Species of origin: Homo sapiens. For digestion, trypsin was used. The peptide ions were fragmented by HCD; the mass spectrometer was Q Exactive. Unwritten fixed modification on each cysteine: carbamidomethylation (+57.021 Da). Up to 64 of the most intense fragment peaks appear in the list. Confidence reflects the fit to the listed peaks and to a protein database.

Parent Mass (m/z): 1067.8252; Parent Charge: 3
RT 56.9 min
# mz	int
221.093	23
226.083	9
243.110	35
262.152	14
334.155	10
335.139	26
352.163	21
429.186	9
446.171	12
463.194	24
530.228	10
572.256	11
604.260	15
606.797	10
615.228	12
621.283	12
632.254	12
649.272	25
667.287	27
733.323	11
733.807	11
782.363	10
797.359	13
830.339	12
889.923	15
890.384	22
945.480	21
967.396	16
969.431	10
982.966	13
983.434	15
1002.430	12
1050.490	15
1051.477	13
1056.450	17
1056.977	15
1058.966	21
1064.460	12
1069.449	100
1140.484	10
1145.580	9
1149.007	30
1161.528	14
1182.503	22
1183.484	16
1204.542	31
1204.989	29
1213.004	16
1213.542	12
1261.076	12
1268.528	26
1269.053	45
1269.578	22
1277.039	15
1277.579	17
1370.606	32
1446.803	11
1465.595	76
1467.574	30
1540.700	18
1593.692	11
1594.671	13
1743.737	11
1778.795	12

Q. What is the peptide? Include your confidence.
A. GYNQWQQGQFWGQKPWSQHYHQGYY
Posterior probability: 99%
Other contenders: none found

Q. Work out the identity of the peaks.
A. b2+ at 221.093 | b3+ at 335.139 | internal NQW at 429.186 | b4-NH3+ at 446.171 | b4+ at 463.194 | y4+ at 530.228 | a5+ at 621.283 | b5-NH3+ at 632.254 | b5+ at 649.272 | y5+ at 667.287 | y11++ at 733.323 | y12++ at 797.359 | y6+ at 830.339 | y14++ at 889.923 | y7+ at 967.396 | y18-NH3++ at 1140.484 | y18++ at 1149.007 | y9+ at 1182.503 | y19-NH3++ at 1204.542 | y12+ at 1593.692 | y14+ at 1778.795

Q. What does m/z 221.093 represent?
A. m/z 221.093 is labelled b2+, which refers to the first 2 residues (GY), charge 1+.

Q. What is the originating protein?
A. Heterogeneous nuclear ribonucleoprotein U (HNRNPU, Q00839), residues 801 to 825.

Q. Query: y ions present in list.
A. y4, y5, y6, y7, y9, y11, y12, y14 and y18.

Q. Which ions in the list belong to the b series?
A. b2, b3, b4 and b5.